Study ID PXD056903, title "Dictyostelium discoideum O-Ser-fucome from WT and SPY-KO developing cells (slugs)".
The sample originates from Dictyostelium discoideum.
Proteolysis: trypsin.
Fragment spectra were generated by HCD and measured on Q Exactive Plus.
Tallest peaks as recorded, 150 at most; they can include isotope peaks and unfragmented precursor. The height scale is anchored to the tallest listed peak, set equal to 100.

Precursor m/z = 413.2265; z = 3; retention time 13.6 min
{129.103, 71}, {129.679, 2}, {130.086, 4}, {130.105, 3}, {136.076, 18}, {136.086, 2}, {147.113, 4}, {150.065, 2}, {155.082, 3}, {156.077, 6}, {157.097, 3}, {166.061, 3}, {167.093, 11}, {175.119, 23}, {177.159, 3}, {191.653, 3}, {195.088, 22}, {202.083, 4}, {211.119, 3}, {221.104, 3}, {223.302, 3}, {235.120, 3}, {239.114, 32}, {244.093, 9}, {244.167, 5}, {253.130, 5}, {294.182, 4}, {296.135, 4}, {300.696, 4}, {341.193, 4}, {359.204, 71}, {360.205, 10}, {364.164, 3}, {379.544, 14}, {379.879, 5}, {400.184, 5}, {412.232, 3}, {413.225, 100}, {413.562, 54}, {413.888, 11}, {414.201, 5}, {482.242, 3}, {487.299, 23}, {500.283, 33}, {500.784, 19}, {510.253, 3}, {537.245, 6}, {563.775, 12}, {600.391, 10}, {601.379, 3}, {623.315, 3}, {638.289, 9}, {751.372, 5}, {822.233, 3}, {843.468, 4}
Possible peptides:
1. THGVNELKPSR 99%
Modifications: none
Elemental formula: C52H88N18O17
Theoretical neutral mass: 1236.6575 Da
Precursor mass error: +0.2 ppm
Backbone bonds with an ion: 8 of 10
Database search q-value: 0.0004
From protein: Large ribosomal subunit protein eL15 (rpl15-1, Q86K01)
Position in protein: 86-96
Taxon: Dictyostelium discoideum
Precursor neutral mass: 1236.658 Da
Explained peaks:
175.119 → y1+
359.204 → y3+
487.299 → y4+
300.696 → y5++
843.468 → y7+
500.283 → y9++
379.544 → y10+++
239.114 → b2+
296.135 → b3+
638.289 → b6+
751.372 → b7+
341.193 → y3-H2O+
221.104 → b2-H2O+
211.119 → a2+
413.225 → precursor+++
129.103 → int. GV-CO
157.097 → int. GV
167.093 → int. HG-CO
195.088 → int. HG
244.093 → int. NE
400.184 → int. GVNE
130.105 → int. GV-CO 13C
360.205 → y3+ 13C
379.879 → y10+++ 13C
413.562 → precursor+++ 13C
500.784 → y9++ 13C